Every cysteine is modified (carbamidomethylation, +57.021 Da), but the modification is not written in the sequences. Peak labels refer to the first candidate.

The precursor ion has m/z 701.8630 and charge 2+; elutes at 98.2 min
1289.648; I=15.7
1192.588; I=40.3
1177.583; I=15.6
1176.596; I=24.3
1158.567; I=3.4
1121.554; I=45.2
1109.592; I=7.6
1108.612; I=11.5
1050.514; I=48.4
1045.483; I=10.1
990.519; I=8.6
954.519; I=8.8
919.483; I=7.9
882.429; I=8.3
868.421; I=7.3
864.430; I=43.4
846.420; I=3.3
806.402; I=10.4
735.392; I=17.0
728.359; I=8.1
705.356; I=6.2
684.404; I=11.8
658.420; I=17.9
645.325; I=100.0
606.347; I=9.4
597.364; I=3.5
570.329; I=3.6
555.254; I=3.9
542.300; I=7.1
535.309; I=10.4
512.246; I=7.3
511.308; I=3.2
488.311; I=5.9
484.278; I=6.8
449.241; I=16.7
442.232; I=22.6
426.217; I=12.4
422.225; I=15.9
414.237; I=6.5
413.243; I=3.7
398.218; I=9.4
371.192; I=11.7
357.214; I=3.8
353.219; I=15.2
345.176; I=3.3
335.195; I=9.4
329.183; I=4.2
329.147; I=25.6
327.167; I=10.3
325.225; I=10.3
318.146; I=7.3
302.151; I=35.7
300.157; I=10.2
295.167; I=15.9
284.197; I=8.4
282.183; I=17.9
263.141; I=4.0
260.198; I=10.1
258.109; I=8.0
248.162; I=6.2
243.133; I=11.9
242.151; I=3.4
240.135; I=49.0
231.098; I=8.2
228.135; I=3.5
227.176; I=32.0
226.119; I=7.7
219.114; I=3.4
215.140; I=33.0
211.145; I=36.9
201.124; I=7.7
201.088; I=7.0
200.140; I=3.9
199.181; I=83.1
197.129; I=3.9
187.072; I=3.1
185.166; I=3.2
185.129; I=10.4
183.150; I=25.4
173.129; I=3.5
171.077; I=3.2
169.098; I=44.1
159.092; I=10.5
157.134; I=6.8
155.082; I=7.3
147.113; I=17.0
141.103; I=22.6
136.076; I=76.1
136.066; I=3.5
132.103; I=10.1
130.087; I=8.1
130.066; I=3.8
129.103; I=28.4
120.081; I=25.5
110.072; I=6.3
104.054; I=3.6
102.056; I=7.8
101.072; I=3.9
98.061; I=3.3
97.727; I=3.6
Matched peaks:
  645.325 y12^2
  240.135 PAA internal
  1050.514 y9
  1121.554 y10
  864.430 y8
  1192.588 y11
  211.145 b2
  129.103 y1-18
  183.150 a2
  282.183 b3
  735.392 y7
  147.113 y1
  422.225 y4
  295.167 y6-17^2
  1289.648 y12
  353.219 b4
  426.217 PAAW internal
  159.092 immonium W
  535.309 y5
  325.225 a4
  606.347 y6
  335.195 y3
  130.087 y1-17
  102.056 immonium E
  868.421 b8
  248.162 y2
  555.254 PAAWE internal
  846.420 y8-18
Proposed peptides:
  IPAAWEEALSSTK [90%]
Mods: none | Elemental formula: C63H99N15O21 | Mass error: -1.8 ppm | Share of listed intensity explained: 43% | Bonds covered: 12 of 12 | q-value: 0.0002 | Organism: Nematostella vectensis | Residues whose order the peaks leave open: none

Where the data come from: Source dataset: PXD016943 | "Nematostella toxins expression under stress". In terms of species, the sample is from Nematostella vectensis. Sample conditions: material: whole polyps (3 females pooled); strain: North Carolina population; treatment: control (20 °C, normal conditions). Digestion of the proteins employed trypsin. Fragmentation was carried out by HCD, with Q Exactive as the instrument.